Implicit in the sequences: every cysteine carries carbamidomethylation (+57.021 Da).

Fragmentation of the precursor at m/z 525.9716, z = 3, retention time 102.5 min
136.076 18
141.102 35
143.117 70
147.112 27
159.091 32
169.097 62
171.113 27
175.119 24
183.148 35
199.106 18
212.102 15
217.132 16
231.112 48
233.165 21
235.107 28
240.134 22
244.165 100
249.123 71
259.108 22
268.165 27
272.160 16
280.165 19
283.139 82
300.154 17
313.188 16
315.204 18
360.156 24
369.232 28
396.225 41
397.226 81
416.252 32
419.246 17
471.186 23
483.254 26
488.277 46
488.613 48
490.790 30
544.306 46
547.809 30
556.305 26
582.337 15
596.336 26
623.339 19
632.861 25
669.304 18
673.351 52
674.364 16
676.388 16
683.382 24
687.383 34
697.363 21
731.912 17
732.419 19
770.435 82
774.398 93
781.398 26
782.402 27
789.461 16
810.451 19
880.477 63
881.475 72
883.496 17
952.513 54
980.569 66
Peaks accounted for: y1 = 175.119 | a2 = 183.148 | y3 = 419.246 | y13 3+ = 488.277 | y13 3+ isotope = 488.613 | y8 2+ = 490.790 | y9 2+ = 547.809 | y4 = 556.305 | b6 = 596.336 | y11 2+ = 632.861 | y12 2+ = 683.382 | y13 2+ = 731.912 | y13 2+ isotope = 732.419 | y6 = 770.435 | b8-NH3 = 789.461 | y8 = 980.569
Plausible peptides:
#1 LPTGINPLTLHIMR - 0.99
Formula: C71H122N20O18S; Monoisotopic mass: 1574.8967 Da; Error: -2.3 ppm; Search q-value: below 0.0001; Taxon: Homo sapiens; Residues whose order the peaks leave open: G4-I5, P7-L8, T9-L10, I12-M13

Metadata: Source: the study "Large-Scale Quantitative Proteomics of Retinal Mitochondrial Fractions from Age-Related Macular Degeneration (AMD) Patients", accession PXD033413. Organism: Homo sapiens. Digestion protease: trypsin. Mass spectrometer: Orbitrap Fusion Lumos.